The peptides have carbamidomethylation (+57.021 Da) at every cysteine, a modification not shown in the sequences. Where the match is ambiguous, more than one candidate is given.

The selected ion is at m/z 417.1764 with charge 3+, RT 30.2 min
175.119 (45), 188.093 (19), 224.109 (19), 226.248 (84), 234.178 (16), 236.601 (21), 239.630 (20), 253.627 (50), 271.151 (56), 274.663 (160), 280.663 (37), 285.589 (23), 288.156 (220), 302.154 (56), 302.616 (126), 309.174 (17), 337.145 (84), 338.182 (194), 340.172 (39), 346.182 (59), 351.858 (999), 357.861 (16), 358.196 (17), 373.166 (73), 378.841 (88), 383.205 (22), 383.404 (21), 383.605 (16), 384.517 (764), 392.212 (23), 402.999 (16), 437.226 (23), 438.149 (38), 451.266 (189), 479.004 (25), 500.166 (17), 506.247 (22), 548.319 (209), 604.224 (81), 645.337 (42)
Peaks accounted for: y1 +R at 175.119; y2 +Y at 338.182; y3 +L at 451.266; y4 +P at 548.319; y4^2 at 274.663; b2 +NR at 271.151; b3 +S(ph) at 438.149; y5-98^2 at 309.174; b3-98 at 340.172; b4-98 at 437.226; b5-98 at 604.224; b5-98^2 at 302.616; precursor-98^3 at 384.517
Top hit: NRS(ph)PS(ph)PLYR
Probability: 99%
Next best: none
Modifications: phosphorylation on S3 and phosphorylation on S5
Chemical formula: C47H78N16O20P2
Theoretical neutral mass: 1248.5054 Da
Backbone bonds with an ion: 6 of 8
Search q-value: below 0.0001
Neutral mass: 1248.507 Da
Order taken from the database: N1-R2, P4-S5

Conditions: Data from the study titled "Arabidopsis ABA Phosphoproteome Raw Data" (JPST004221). Sampled organism(s): Arabidopsis thaliana. The study tracks how the Arabidopsis phosphoproteome responds to abscisic acid over time in shoots and roots. Two-week-old wild-type Col-0 seedlings were treated with 50 µM ABA for 0, 15, 30 and 90 min, with three independent biological replicates per condition. Experimental condition: strain: Col-0; genotype: wild type; material: root; treatment: abscisic acid (ABA); dose: 50 µM; time: 0 min; extract: phosphopeptide enrichment (HAMMOC). Proteins were digested with trypsin. Acquisition: HCD on Q Exactive.